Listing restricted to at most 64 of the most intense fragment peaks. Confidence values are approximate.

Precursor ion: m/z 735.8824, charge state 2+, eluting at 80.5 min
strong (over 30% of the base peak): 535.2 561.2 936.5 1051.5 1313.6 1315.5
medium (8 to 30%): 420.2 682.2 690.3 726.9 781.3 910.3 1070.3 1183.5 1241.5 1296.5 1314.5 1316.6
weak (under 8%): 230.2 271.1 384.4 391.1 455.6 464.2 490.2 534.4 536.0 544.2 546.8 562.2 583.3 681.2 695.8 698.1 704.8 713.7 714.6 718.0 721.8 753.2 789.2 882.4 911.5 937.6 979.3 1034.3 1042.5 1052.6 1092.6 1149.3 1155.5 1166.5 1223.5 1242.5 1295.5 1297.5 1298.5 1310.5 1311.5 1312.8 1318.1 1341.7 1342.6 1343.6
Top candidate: [+304.2071]-DDFVEC[+57.0215]LLR
ID confidence: 99%
Competing matches: none
Calculated monoisotopic mass: 1469.7509 Da; Precursor error: -0.4 ppm; Backbone bonds with an ion: 8 of 8; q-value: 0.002; Organism: Homo sapiens; Measured neutral mass: 1469.750 Da; Termini: one end was not made by the enzyme
Peak assignments: 271.1 -> y2-NH3; 420.2 -> b1; 535.2 -> b2; 536.0 -> b2 isotope; 544.2 -> y4-NH3; 561.2 -> y4; 562.2 -> y4 isotope; 682.2 -> b3; 690.3 -> y5; 726.9 -> parent-H2O++; 781.3 -> b4; 910.3 -> b5; 936.5 -> y7; 937.6 -> y7 isotope; 1051.5 -> y8; 1052.6 -> y8 isotope; 1070.3 -> b6; 1183.5 -> b7; 1296.5 -> b8; 1297.5 -> b8 isotope

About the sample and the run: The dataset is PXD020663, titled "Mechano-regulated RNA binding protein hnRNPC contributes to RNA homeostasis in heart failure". Sample species: Homo sapiens. Proteolytic enzyme: trypsin. Recorded with CID fragmentation (instrument: Orbitrap Fusion Lumos). Fragment masses are of low resolution, good to about 0.5 m/z.